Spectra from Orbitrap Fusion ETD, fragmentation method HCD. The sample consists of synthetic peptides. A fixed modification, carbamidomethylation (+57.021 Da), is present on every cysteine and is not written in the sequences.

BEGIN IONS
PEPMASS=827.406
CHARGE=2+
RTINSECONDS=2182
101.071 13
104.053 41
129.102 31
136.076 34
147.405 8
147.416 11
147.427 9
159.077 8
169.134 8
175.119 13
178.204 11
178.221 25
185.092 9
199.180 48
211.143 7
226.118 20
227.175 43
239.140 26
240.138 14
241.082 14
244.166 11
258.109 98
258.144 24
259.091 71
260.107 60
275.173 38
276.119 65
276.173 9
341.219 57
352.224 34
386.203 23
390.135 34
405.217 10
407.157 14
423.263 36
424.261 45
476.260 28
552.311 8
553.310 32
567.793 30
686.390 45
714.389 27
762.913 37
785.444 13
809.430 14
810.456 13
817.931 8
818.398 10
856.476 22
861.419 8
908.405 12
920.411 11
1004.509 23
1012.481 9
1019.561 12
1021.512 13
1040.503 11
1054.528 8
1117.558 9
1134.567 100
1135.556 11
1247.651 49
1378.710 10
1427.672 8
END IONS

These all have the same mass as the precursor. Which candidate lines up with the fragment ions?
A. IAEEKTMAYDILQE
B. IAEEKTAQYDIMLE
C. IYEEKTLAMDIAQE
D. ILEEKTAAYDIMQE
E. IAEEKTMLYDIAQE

Answer: D, ILEEKTAAYDIMQE. Ion types: b and y; matched: 2 for A, 0 for B, 2 for C, 12 for D and 2 for E.

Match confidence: 0.99
Ions assigned: [(276.119, "y(2)"), (407.157, "y(3)"), (1427.672, "y(12)"), (227.175, "b(2)"), (714.389, "b(6)"), (785.444, "b(7)"), (856.476, "b(8)"), (1019.561, "b(9)"), (1134.567, "b(10)"), (567.793, "b(10)^2"), (1247.651, "b(11)"), (1378.710, "b(12)"), (258.109, "y(2)-18"), (259.091, "y(2)-17"), (390.135, "y(3)-17"), (1117.558, "b(10)-17"), (199.180, "a(2)"), (818.398, "p-18^2"), (240.138, "internal EK-18"), (258.144, "internal EK"), (260.107, "internal MQ"), (101.071, "immonium Q"), (104.053, "immonium M"), (136.076, "immonium Y"), (1135.556, "b(10) isotope")]